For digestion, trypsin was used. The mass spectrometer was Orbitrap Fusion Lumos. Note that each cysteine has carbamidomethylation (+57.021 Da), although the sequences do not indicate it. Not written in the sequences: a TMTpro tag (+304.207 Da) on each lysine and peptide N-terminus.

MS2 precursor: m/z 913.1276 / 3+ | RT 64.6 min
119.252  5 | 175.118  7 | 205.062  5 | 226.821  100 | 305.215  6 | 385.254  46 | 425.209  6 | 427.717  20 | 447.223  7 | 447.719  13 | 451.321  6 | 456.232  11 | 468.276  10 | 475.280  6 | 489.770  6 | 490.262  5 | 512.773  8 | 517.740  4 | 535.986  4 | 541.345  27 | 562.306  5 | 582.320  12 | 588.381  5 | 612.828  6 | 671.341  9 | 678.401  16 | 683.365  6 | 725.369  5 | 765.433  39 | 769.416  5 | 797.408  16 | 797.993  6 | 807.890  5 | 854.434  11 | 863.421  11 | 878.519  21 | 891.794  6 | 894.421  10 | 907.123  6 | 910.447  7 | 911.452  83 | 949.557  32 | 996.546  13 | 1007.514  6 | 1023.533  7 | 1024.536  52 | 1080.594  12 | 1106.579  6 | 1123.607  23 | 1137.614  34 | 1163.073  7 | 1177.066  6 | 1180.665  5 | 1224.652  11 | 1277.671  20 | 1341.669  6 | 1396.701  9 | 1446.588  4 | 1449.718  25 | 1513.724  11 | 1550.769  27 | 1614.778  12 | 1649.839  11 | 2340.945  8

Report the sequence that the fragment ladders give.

Given a precursor m/z of 913.1276 and a charge of 3+, the neutral mass equals 2736.361 Da.

The y-ion series, read from the C-terminus, with a start of 19.018 (water plus a proton):
y1 175.118: +156.100 = R
y3 385.254: +210.136 = a gap (could be L/I + P, in either order)
y? 541.345: +156.091 = a gap (could be R, or G + V, in either order)
y? 678.401: +137.056 = H
y? 765.433: +87.032 = S
y? 878.519: +113.086 = L/I
y? 949.557: +71.038 = A
y? 1080.594: +131.037 = M
y? 1137.614: +57.020 = G
y? 1341.669: +204.055 = a gap (could be G + M(+15.99), in either order)
y? 1513.724: +172.055 = a gap (could be D + G, in either order)
y? 1614.778: +101.054 = T
Delta mass, final y ion to intact peptide (MH+): 1122.59 = an open gap

b ladder from the N-terminus, baseline proton = 1.007:
b1 468.276: +467.269 = Y with the terminal +304.21
b2 582.320: +114.044 = N
b3 683.365: +101.045 = T
b4 797.408: +114.043 = N
b5 854.434: +57.026 = G
b6 911.452: +57.018 = G
b7 1024.536: +113.084 = L/I
b8 1123.607: +99.071 = V
b9 1224.652: +101.045 = T
b11 1396.701: +172.049 = a gap (could be D + G, in either order)

Putting the steps together: YNTNGGLVT[172.049 Da][204.055 Da]GMALSH[156.091 Da][210.136 Da]R. This is not a full sequence. Leu and Ile weigh the same, so both are written L.

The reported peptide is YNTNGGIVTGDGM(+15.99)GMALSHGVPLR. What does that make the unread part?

Gap 172.049 -> GD (172.048)
Gap 204.055 -> GM(+15.99) (204.057)
Gap 156.091 -> GV (156.090)
Gap 210.136 -> PL (210.137)
The peptide's calculated mass is 2736.365 Da.

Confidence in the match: 99%
Fragment matches:
y1	175.118
int GM(+15.99)	205.062
whole tag	305.215
y3	385.254
b1	468.276
y9++	475.280
y5	541.345
b2	582.320
y13++	671.341
y6	678.401
b3	683.365
y7	765.433
a4	769.416
b4	797.408
y16++	807.890
b5	854.434
y8	878.519
prec-CH4SO+++	891.794
b6-NH3	894.421
prec-H2O+++	907.123
b6	911.452
y9	949.557
a7	996.546
b7-NH3	1007.514
b7	1024.536
y10	1080.594
b8-NH3	1106.579
b8	1123.607
y11	1137.614
b21++	1177.066
b9	1224.652
y13-CH4SO	1277.671
y13	1341.669
b11	1396.701
y15-CH4SO	1449.718
y15	1513.724
y16-CH4SO	1550.769
y16	1614.778
y17-CH4SO	1649.839